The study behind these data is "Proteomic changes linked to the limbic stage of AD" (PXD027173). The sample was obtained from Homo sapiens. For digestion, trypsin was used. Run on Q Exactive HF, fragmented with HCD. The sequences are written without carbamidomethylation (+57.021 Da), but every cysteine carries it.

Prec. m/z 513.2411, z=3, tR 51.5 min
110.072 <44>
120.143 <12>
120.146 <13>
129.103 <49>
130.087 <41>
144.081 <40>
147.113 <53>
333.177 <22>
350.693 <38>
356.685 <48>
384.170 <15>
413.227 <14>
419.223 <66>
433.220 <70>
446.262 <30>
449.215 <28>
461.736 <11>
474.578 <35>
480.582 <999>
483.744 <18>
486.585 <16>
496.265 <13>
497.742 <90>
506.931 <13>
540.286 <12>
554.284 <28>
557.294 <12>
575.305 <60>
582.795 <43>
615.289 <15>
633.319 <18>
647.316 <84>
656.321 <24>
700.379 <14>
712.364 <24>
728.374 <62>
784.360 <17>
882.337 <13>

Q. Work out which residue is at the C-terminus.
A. Lysine, written K.

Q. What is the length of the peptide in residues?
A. The peptide has 12 residues.

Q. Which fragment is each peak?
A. y1 +K = 147.113 | y3 +GE = 333.177 | y4 +I = 446.262 | y5 +E = 575.305 | y6 +H = 712.364 | y6++ = 356.685 | y7++ +L = 413.227 | b3 +YRE = 449.215 | y1-H2O = 129.103 | y1-NH3 = 130.087 | y5-H2O = 557.294 | y9-H3PO4++ = 496.265 | b5-H3PO4 = 615.289 | b6-H3PO4 = 728.374 | b7-H3PO4++ = 433.220 | b8-H3PO4++ = 497.742 | b9-H3PO4++ = 554.284 | b10-H3PO4++ = 582.795 | b11-H3PO4++ = 647.316 | p-H3PO4+++ = 480.582 | Imm-H = 110.072

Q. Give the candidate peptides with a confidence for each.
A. YREPS(+79.97)LHEIGEK, probability 99%

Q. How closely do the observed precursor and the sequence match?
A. We calculate m/z 513.2397, so the error is +2.7 ppm.